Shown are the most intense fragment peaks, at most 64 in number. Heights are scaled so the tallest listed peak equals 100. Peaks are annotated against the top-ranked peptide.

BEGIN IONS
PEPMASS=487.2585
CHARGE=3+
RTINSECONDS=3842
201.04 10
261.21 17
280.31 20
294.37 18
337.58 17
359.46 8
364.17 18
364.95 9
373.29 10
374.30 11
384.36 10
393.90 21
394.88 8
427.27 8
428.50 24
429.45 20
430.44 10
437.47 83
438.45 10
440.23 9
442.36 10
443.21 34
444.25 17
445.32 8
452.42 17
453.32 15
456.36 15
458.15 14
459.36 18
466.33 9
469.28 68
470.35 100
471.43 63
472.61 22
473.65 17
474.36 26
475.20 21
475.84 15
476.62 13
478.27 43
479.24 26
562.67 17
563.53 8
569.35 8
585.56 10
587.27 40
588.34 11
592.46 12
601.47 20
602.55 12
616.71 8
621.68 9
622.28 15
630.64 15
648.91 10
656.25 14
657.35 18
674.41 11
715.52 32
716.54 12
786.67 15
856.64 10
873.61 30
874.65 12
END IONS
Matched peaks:
ion	m/z
y_5	601.47
y_6	715.52
y_7^2	393.90
y_8	873.61
y_8^2	437.47
y_12^2	630.64
b_6	587.27
b_7	674.41
y_4-H2O	470.35
b_6-H2O	569.35
b_6 isotope	588.34
y_6 isotope	716.54
y_8 isotope	874.65
Match: AEGDTISANLDLLK
How sure: firm, 99%
Chemical formula: C62H106N16O24 | Mass error: -2.0 ppm | Bonds covered: 5 of 13 | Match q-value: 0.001

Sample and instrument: This one is from Clostridioides difficile 050-P50-2011. Cells lysed by sonication in urea/thiourea/CHAPS buffer, acetone precipitation, SDS-PAGE with lanes cut into 10 slices, in-gel trypsin digestion; nanoLC (self-packed C18, 80 min acetic acid/acetonitrile gradient) on an Orbitrap Elite. The sample: material: cells (cytoplasmic proteome); genotype: wild type; treatment: low iron; dose: 0.2 µM iron; time: exponential growth phase; medium: Clostridium difficile minimal medium (CDMM). Proteolysis: trypsin. Recorded with CID fragmentation (instrument: LTQ Orbitrap Elite). MS2 resolution: low (0.5 m/z tolerance).